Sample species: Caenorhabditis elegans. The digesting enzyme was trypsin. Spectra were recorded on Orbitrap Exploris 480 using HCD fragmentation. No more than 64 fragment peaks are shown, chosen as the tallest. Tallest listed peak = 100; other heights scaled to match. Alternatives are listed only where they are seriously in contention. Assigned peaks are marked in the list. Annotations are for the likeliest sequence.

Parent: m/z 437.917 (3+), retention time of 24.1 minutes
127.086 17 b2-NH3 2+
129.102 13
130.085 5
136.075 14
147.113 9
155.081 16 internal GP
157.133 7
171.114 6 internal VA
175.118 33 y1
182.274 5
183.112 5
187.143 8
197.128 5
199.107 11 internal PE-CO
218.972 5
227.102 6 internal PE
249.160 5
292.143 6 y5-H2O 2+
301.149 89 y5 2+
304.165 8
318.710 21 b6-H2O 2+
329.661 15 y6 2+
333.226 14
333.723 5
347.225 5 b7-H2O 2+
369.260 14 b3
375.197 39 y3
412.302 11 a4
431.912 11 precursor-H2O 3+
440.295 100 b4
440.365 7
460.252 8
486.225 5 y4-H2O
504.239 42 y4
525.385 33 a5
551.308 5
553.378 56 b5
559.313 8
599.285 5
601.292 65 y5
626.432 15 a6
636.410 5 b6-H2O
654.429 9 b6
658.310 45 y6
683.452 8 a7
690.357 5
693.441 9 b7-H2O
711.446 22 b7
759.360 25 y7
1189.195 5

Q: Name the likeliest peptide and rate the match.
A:
#1 RIVALTGPEAER | very high

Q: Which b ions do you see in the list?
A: b3, b4, b5, b6 and b7.

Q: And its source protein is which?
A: Alanine--tRNA ligase, cytoplasmic (aars-2, O01541), residues 752 to 763.

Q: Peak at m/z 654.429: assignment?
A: m/z 654.429 represents b6, namely the first 6 residues (RIVALT), charge 1+.

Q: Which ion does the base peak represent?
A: Identity of m/z 440.295: b4 - the first 4 residues (RIVA), charge 1+.